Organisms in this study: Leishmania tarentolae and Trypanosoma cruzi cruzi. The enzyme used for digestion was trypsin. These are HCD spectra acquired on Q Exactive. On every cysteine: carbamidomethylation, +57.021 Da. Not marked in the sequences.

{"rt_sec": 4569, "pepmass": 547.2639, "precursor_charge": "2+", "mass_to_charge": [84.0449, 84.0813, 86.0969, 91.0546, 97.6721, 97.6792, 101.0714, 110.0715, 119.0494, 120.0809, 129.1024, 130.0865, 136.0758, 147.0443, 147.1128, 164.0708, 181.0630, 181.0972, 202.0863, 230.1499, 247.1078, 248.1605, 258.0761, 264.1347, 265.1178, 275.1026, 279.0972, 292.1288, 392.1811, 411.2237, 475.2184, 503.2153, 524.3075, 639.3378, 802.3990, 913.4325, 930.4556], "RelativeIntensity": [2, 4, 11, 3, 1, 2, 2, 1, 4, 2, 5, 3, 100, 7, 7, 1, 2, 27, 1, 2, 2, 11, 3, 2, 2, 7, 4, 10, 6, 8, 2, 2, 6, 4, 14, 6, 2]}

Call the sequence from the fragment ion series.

The neutral mass is 1092.513 Da for the 2+ precursor at m/z 547.2639.

y series read C-terminus first; origin at water plus a proton (19.018):
y1 147.1128: +128.0950 = K
y2 248.1605: +101.0477 = T
y3 411.2237: +163.0632 = Y
y4 524.3075: +113.0838 = L/I
y5 639.3378: +115.0303 = D
y6 802.3990: +163.0612 = Y
y7 930.4556: +128.0566 = Q
From: last y ion; to: whole peptide (MH+); difference: 163.06 = Y

The spectrum is assigned to YQYDLYTK, calculated mass 1092.513 Da. The steps do not tell L from I, so the letters chosen there are not shown by the ladders.

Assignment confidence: 0.99
Peak assignments: 84.0449 is imm(Q-NH3) | 84.0813 is imm(K-NH3) | 86.0969 is imm(L/I) | 101.0714 is imm(Q) | 129.1024 is y1-H2O | 130.0865 is y1-NH3 | 136.0758 is imm(Y) | 147.1128 is y1 | 230.1499 is y2-H2O | 247.1078 is internal YT-H2O | 248.1605 is y2 | 264.1347 is a2 | 265.1178 is internal YT | 275.1026 is b2-NH3 | 279.0972 is internal YD | 292.1288 is b2 | 392.1811 is internal YDL | 411.2237 is y3 | 524.3075 is y4 | 639.3378 is y5 | 802.3990 is y6 | 913.4325 is y7-NH3 | 930.4556 is y7